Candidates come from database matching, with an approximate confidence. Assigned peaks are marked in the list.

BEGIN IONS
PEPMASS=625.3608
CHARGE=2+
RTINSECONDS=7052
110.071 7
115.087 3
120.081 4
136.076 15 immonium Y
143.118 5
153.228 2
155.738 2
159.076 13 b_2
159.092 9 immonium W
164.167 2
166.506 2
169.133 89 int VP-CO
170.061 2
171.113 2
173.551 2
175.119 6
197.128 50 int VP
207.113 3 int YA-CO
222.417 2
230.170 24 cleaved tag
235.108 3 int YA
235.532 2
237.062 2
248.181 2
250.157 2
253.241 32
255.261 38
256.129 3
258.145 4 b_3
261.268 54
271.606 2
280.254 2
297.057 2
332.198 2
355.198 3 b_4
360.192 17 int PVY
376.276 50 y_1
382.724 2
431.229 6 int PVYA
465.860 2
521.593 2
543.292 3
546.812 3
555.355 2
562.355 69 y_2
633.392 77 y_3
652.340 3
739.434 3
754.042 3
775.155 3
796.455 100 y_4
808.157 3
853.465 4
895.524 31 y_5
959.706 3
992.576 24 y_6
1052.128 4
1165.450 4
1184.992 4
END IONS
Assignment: TGVPVYAWK(tmt), very high, 99%
Mods: a TMT 6/10/11-plex tag on K9 | Molecular formula: C58[13C]4H93N12[15N]O14 | Theoretical neutral mass: 1248.7069 Da | Matched intensity: 72% | Source protein: Adenosylhomocysteinase (MGAL_10B091492, A0A8B6DSL8) | Position in protein: 95-103 | Protein's organism: Mytilus galloprovincialis | Neutral mass: 1248.707 Da | Order not fixed by the main ion series: T1-G2

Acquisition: Origin (species): Mytilus galloprovincialis. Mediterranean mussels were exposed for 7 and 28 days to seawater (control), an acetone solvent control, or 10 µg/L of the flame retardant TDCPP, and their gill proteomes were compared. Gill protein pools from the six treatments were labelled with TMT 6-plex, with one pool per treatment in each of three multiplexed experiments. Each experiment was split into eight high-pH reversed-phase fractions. Experimental condition: run type: fraction series; material: gills; mixed conditions: control, solvent control (acetone) and TDCPP 10 µg/L at 7 and 28 days; extract: high pH reversed-phase peptide fraction; fraction: fraction 4. Digestion enzyme: trypsin. Instrument: LTQ Orbitrap Elite.